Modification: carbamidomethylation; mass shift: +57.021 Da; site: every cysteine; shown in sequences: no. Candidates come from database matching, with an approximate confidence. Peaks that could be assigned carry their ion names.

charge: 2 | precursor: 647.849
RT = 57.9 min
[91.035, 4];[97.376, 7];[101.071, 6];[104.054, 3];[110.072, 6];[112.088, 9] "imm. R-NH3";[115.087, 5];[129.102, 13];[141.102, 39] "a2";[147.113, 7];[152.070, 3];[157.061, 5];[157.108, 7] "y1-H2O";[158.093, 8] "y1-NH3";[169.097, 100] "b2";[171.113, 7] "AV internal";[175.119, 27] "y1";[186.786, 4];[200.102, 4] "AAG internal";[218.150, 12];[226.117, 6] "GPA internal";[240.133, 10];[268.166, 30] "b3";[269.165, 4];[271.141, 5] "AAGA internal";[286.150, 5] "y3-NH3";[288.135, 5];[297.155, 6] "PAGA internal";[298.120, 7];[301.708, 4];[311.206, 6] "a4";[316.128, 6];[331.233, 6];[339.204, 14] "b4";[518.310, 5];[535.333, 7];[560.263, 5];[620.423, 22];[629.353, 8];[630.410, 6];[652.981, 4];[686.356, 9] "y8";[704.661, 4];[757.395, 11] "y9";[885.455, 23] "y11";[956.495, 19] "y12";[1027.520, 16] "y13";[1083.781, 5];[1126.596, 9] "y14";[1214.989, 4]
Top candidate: PAVAAGAAGTGPAGAR
ID confidence: 0.90
Runners-up: nothing close
Calculated monoisotopic mass: 1293.6789 Da | Matched intensity: 66% | Bonds covered: 7 of 15 | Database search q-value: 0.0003 | Protein match: Central pair complex 1 (CPC1, Q6J4H1) | Protein positions: 1847-1862 | Specificity: one end was not made by the enzyme | Residues whose order the peaks leave open: P1-A2, G6-A7, G9-A15

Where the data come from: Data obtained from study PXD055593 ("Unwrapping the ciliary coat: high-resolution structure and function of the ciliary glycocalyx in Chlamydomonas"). The sample derives from Chlamydomonas reinhardtii. Conditions of this sample: strain: M32; genotype: wild type; material: isolated cilia. Digestion was done with trypsin. Spectra were acquired by HCD fragmentation; the instrument was Q Exactive HF.